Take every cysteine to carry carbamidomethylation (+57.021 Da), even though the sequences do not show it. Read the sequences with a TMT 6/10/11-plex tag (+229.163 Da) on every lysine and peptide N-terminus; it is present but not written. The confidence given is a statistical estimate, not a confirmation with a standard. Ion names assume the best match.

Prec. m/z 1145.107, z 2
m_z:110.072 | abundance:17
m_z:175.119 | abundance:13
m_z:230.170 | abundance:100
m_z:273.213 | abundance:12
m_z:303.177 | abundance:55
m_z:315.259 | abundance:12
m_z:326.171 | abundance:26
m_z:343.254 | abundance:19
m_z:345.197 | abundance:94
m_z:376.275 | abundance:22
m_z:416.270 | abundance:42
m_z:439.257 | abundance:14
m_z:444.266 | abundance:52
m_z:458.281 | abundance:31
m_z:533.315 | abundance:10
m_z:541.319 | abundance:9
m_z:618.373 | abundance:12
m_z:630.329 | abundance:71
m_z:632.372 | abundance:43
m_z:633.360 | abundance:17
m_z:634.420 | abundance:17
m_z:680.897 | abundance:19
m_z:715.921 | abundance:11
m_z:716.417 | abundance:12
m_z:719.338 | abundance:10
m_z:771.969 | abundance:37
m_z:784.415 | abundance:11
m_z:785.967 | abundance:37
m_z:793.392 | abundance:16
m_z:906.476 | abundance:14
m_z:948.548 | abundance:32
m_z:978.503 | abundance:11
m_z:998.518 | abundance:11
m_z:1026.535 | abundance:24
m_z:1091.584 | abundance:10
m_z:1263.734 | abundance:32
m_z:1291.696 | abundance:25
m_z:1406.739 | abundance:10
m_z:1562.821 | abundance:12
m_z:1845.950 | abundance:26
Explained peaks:
* 175.119 = y1+ +R
* 303.177 = y2+ +Q
* 978.503 = y8+
* 1091.584 = y9+ +I
* 1291.696 = y11+ +SL
* 1406.739 = y12+ +D
* 1562.821 = y14+ +GV
* 1845.950 = y16+ +PW
* 345.197 = b1+ +D
* 444.266 = b2+ +V
* 541.319 = b3+ +P
* 784.415 = b5+ +WG
* 998.518 = b7+ +VD
* 416.270 = a2+
* 230.170 = whole tag
Suggested sequence: DVPWGVDSLITLAFQDQR
Match probability: 0.99
Molecular formula: C101[13C]4H162N25[15N]O31
Share of listed intensity explained: 46%
Bond coverage: 11 of 17
Protein match: Fascin (FSCN1, Q16658)
Position in protein: 168-185
Precursor neutral mass: 2288.199 Da

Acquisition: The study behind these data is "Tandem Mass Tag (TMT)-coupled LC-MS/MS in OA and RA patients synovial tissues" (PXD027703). The sample derives from Homo sapiens. Recorded for this sample: run type: fraction series; material: synovial tissue; mixed groups: rheumatoid arthritis pools and osteoarthritis pools; extract: high pH reversed-phase peptide fraction. Digestion protease: trypsin. Instrument: Q Exactive, HCD.